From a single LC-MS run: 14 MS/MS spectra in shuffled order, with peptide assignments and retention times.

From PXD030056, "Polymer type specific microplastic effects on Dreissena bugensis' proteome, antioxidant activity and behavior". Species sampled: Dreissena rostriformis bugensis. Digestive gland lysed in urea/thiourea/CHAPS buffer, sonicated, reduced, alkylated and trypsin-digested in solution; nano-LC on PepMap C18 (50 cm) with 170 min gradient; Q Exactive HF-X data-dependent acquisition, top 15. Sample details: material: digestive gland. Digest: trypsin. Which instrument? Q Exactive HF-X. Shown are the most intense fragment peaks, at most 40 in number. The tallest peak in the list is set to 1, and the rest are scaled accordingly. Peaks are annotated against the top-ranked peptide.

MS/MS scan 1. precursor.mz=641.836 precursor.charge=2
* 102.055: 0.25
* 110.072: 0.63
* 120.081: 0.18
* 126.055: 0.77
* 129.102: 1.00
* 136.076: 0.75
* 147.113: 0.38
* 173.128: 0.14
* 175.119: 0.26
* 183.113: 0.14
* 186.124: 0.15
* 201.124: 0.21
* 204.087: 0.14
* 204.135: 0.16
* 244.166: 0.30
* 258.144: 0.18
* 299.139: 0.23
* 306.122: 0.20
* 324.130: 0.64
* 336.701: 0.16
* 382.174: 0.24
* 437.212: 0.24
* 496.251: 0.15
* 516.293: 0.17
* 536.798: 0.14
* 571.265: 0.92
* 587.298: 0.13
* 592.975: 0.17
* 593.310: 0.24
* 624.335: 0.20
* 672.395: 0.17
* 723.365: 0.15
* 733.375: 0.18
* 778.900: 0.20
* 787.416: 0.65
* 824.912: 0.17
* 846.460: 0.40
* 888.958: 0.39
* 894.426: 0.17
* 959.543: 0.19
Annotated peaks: 147.11 y1; 733.38 y6; 846.46 y7; 959.54 y8; 324.13 b3; 437.21 b4; 894.43 b8; 129.10 y1-H2O; 258.14 y2-H2O; 587.30 y5-NH3; 306.12 b3-H2O; 102.06 immonium E; 110.07 immonium H
Hits: {"ADHLIENTLEK": "99%"}
RT: 55.6 min

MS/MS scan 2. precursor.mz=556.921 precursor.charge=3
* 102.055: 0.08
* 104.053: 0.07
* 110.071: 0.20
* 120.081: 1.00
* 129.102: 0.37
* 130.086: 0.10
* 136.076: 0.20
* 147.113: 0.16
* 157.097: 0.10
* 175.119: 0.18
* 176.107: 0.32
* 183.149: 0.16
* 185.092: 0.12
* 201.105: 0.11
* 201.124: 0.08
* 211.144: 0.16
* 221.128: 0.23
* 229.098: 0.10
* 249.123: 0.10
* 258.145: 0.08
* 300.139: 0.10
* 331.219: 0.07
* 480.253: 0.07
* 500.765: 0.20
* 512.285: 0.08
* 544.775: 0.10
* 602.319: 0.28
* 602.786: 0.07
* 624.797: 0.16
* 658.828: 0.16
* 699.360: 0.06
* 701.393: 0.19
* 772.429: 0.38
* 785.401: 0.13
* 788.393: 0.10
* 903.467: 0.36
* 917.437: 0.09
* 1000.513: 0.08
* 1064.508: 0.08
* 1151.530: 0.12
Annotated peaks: 147.11 y1; 512.29 y4; 788.39 y6; 917.44 y7; 1064.51 y8; 1151.53 y9; 624.80 y10^2+; 249.12 b2; 129.10 y1-H2O; 130.09 y1-NH3; 258.15 y2-H2O; 221.13 a2; 102.06 immonium E; 110.07 immonium H; 120.08 immonium F
Hits: {"FTGDPSFEFEHVEK": "99%"}
RT: 82.3 min

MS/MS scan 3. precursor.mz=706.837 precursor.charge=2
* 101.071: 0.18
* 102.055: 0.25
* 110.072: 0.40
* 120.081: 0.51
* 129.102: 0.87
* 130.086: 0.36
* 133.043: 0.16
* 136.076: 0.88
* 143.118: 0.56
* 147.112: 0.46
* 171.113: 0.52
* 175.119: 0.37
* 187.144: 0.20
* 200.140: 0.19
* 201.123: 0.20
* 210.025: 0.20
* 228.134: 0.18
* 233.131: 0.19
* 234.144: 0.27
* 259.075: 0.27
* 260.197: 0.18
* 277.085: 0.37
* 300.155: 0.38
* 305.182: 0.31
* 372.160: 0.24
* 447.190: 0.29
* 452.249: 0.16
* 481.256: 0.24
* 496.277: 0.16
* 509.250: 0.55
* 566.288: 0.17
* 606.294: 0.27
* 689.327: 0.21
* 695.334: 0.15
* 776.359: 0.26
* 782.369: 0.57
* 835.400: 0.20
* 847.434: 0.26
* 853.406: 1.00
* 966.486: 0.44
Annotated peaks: 147.11 y1; 234.14 y2; 305.18 y3; 452.25 y4; 566.29 y5; 695.33 y6; 782.37 y7; 853.41 y8; 966.49 y9; 171.11 b2; 300.16 b3; 447.19 b4; 129.10 y1-H2O; 130.09 y1-NH3; 835.40 y8-H2O; 496.28 b5-CH4SO; 143.12 a2; 259.08 int. EM[+15.9949]-H2O; 277.09 int. EM[+15.9949]; 102.06 immonium E; 120.08 immonium F
Hits: {"GLEM[+15.9949]IASENFASK": "99%"}
RT: 83.7 min

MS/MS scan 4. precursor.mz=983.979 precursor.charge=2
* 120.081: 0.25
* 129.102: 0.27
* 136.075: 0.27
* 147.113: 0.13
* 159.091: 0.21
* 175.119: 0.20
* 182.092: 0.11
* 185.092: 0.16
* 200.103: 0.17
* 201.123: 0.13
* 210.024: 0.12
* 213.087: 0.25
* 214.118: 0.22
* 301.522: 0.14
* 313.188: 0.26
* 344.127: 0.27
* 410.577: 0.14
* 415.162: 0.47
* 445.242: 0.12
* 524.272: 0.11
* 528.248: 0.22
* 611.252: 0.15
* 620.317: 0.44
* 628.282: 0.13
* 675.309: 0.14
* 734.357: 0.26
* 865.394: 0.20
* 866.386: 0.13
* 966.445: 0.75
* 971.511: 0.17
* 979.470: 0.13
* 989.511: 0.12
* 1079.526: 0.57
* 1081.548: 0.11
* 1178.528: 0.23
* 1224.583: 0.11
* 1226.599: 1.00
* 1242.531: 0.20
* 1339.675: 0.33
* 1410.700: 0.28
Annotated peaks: 175.12 y1; 620.32 y6; 734.36 y7; 865.39 y8; 966.45 y9; 1079.53 y10; 1226.60 y11; 1339.68 y12; 1410.70 y13; 214.12 b2; 628.28 b6; 611.25 b6-NH3; 185.09 int. PD-CO; 213.09 int. PD; 344.13 int. PDM; 415.16 int. PDMA; 528.25 int. PDMAI; 120.08 immonium F; 136.08 immonium Y
Hits: {"VNPDMAIFITMNPGYAGR": "99%"}
RT: 138.5 min

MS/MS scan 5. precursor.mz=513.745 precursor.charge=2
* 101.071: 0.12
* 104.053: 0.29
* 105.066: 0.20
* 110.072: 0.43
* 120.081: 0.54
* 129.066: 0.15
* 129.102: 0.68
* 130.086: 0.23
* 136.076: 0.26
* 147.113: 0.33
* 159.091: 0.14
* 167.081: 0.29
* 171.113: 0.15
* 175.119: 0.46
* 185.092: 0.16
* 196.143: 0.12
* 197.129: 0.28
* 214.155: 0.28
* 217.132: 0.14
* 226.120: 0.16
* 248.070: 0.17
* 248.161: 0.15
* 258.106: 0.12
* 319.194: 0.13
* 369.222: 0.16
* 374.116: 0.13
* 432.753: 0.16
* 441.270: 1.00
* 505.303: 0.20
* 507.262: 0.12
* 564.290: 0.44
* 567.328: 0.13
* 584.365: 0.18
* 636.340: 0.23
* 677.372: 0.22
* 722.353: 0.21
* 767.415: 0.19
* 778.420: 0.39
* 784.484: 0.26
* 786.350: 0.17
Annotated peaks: 147.11 y1; 248.16 y2; 319.19 y3; 505.30 y5; 636.34 y6; 129.10 y1-H2O; 130.09 y1-NH3; 374.12 b3-NH3; 101.07 a1; 104.05 immonium M
Hits: {"QMMMSVATK": "99%"}
RT: 58.7 min

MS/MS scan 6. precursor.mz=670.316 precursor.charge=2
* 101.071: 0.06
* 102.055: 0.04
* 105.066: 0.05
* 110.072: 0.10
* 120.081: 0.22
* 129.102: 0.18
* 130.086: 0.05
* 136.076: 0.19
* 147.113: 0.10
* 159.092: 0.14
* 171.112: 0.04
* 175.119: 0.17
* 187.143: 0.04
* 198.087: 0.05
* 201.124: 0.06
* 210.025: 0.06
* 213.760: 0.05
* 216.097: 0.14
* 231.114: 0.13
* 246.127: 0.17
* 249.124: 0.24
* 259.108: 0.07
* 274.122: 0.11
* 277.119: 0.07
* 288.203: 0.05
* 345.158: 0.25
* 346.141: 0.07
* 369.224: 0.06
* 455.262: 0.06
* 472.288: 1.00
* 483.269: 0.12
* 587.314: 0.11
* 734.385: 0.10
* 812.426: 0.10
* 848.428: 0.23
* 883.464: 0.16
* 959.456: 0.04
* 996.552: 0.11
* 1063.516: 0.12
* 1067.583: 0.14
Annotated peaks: 175.12 y1; 288.20 y2; 472.29 y4; 587.31 y5; 734.39 y6; 848.43 y7; 1063.52 y9; 277.12 b2; 455.26 y4-NH3; 959.46 y8-NH3; 259.11 b2-H2O; 346.14 b3-H2O; 102.06 a1; 249.12 a2; 198.09 int. SQ-H2O; 201.12 int. SL; 216.10 int. SQ; 101.07 immonium Q; 120.08 immonium F
Hits: {"EFSQNFDPSLR": "99%"}
RT: 84.6 min

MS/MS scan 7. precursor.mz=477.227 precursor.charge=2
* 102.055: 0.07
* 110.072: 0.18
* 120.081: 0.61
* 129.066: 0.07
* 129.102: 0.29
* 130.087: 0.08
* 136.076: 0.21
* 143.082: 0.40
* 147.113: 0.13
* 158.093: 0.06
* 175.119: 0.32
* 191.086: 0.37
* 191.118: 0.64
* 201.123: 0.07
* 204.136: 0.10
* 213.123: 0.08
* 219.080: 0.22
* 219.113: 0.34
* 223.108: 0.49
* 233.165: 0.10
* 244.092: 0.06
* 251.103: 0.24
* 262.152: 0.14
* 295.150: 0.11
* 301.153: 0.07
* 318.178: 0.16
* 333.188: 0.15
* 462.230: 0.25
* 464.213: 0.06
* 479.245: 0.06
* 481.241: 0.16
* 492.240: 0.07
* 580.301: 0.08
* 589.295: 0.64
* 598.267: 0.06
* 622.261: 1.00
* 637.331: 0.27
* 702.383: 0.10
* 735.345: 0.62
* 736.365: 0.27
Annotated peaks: 175.12 y1; 262.15 y2; 333.19 y3; 462.23 y4; 622.26 y5; 735.35 y6; 219.11 b2; 158.09 y1-NH3; 223.11 y4-NH3^2+; 191.12 a2; 102.06 immonium E; 120.08 immonium F
Hits: {"AFIC[+57.0215]EASR": "99%"}
RT: 49.5 min

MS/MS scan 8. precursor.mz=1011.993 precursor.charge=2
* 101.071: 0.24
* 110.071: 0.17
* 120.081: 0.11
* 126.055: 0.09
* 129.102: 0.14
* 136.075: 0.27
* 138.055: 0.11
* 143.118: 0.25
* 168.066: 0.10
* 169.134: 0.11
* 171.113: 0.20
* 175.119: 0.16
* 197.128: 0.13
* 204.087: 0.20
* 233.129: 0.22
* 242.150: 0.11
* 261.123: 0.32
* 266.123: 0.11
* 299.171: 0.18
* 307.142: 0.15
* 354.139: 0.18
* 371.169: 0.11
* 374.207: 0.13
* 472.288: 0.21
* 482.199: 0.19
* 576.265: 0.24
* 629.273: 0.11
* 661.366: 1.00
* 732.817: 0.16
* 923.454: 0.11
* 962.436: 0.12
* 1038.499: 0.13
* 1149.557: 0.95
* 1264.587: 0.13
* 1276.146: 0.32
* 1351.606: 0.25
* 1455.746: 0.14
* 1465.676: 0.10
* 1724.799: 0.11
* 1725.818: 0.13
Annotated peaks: 175.12 y1; 661.37 y5; 923.45 y7; 1149.56 y9; 1264.59 y10; 1351.61 y11; 1724.80 y14; 171.11 b2; 299.17 b3; 143.12 a2; 233.13 int. PY-CO; 261.12 int. PY; 374.21 int. PYL; 576.27 int. PYLSD; 101.07 immonium Q; 120.08 immonium F; 136.08 immonium Y
Hits: {"AVQPYLSDPEFDPEFIR": "99%"}
RT: 130.3 min

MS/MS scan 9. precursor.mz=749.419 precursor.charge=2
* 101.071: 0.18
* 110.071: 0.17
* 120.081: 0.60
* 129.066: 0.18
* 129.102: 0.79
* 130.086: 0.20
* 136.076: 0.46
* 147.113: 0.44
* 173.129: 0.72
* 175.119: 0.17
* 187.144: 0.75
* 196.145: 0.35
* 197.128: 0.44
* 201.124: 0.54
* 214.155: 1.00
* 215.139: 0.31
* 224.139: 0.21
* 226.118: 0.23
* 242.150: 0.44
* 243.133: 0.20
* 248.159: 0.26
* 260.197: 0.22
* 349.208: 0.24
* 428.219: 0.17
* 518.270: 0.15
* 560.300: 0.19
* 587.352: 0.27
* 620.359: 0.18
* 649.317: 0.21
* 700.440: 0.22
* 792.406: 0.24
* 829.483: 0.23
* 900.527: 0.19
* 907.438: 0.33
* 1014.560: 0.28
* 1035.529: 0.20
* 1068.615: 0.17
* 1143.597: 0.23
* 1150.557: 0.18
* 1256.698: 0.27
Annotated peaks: 147.11 y1; 260.20 y2; 587.35 y5; 700.44 y6; 829.48 y7; 900.53 y8; 1014.56 y9; 1143.60 y10; 1256.70 y11; 242.15 b2; 129.10 y1-H2O; 130.09 y1-NH3; 224.14 b2-H2O; 101.07 a1; 214.16 a2
Hits: {"QILENAEINNVIK": "99%"}
RT: 92.3 min

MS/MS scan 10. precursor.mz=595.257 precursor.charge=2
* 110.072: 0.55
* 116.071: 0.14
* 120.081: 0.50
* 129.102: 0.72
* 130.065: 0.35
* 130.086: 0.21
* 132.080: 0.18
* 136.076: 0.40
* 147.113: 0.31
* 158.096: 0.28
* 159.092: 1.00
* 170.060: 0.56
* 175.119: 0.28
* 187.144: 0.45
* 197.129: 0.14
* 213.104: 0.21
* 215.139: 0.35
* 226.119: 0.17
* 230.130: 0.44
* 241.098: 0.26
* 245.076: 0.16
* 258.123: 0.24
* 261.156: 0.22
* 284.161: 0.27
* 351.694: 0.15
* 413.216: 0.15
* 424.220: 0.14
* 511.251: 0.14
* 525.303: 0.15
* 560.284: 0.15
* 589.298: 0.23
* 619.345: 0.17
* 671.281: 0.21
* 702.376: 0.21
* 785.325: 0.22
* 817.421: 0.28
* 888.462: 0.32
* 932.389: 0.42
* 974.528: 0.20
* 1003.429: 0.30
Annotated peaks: 147.11 y1; 261.16 y2; 424.22 y3; 511.25 y4; 671.28 y5; 785.33 y6; 932.39 y7; 1003.43 y8; 258.12 b2; 129.10 y1-H2O; 130.09 y1-NH3; 230.13 a2; 120.08 immonium F; 136.08 immonium Y; 159.09 immonium W
Hits: {"WAFNC[+57.0215]SYNK": "99%"}
RT: 74.7 min

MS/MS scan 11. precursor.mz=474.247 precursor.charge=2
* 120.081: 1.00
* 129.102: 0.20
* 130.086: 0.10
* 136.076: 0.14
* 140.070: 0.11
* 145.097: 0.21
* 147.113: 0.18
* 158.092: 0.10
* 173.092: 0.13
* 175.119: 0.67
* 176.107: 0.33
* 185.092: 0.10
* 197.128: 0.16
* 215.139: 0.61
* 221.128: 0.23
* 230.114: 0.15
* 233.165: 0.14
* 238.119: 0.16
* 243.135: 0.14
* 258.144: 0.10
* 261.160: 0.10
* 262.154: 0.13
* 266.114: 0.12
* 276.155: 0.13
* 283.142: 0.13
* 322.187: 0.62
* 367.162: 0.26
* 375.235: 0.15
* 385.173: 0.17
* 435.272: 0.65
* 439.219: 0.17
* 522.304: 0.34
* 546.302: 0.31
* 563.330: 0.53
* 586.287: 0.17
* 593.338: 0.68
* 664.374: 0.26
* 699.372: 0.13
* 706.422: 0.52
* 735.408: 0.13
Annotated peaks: 175.12 y1; 322.19 y2; 435.27 y3; 563.33 y4; 664.37 y5; 735.41 y6; 385.17 b4; 158.09 y1-NH3; 546.30 y4-NH3; 266.11 b3-H2O; 367.16 b4-H2O; 185.09 a2; 145.10 int. TA-CO; 173.09 int. TA; 230.11 int. TQ; 233.17 int. LF-CO; 261.16 int. LF; 120.08 immonium F
Hits: {"[-17.0265]-QTATQLFR": "90%"}
RT: 94.8 min

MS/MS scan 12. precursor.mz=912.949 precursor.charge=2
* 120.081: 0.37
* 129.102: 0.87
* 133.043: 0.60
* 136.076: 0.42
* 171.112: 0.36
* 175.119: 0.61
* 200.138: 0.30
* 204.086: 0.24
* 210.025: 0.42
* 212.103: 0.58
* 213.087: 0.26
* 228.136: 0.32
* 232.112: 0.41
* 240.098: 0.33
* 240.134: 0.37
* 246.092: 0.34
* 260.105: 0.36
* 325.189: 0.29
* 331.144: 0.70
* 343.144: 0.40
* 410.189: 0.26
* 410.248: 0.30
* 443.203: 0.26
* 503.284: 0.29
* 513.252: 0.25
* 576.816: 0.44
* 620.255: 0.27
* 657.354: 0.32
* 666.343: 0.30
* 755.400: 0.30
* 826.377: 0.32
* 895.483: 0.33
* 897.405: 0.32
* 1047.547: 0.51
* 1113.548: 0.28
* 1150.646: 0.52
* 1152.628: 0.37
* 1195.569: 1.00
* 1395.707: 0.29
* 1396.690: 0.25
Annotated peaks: 503.28 y4; 666.34 y5; 826.38 y6; 897.41 y7; 1195.57 y10; 1395.71 y12; 171.11 b2; 331.14 b3; 129.10 y1-H2O; 513.25 b5-H2O; 133.04 immonium C(cam); 136.08 immonium Y
Hits: {"AVC[+57.0215]VTVGQLAC[+57.0215]YDQIK": "99%"}
RT: 104.0 min

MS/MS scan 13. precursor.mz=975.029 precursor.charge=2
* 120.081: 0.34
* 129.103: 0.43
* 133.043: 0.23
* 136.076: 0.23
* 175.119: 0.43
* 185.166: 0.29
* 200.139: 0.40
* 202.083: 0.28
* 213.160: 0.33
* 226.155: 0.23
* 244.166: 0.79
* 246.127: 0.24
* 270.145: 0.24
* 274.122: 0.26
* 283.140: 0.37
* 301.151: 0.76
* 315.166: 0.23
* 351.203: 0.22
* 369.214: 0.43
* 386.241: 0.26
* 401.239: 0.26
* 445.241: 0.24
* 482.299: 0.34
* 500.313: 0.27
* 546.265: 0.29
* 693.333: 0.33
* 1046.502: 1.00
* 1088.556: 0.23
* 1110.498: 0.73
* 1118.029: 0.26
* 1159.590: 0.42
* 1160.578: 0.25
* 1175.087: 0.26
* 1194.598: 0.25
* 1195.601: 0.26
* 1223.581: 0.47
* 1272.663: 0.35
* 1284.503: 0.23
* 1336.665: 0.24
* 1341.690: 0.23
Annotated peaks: 175.12 y1; 546.27 y4; 693.33 y5; 1110.50 y9; 1223.58 y10; 1336.67 y11; 213.16 b2; 500.31 b5; 1046.50 y9-CH4SO; 1159.59 y10-CH4SO; 1272.66 y11-CH4SO; 369.21 b4-H2O; 482.30 b5-H2O; 185.17 a2; 401.24 int. ISSI; 120.08 immonium F
Hits: {"VISSILLLGNM[+15.9949]VFQQDR": "99%"}
RT: 148.3 min

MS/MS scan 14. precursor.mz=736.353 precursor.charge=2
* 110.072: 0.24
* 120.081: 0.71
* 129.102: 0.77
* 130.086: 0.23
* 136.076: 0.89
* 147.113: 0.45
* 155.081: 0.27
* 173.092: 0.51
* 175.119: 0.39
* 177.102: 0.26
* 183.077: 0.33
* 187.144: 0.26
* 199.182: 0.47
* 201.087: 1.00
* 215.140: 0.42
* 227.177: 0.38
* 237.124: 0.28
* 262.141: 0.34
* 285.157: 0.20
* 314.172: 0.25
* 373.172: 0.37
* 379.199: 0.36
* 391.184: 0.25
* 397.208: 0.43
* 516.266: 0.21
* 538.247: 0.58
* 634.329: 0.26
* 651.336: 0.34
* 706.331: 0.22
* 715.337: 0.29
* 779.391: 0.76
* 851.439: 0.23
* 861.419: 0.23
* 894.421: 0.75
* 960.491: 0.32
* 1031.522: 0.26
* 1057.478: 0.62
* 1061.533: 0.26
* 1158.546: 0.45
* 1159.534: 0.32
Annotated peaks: 147.11 y1; 262.14 y2; 391.18 y3; 538.25 y4; 651.34 y5; 779.39 y7; 894.42 y8; 1057.48 y9; 1158.55 y10; 201.09 b2; 314.17 b3; 129.10 y1-H2O; 130.09 y1-NH3; 373.17 y3-H2O; 183.08 b2-H2O; 397.21 b4-H2O; 173.09 a2; 187.14 int. LT-CO; 215.14 int. LT; 120.08 immonium F; 136.08 immonium Y
Hits: {"EALTYDGALFEDK": "99%"}
RT: 100.1 min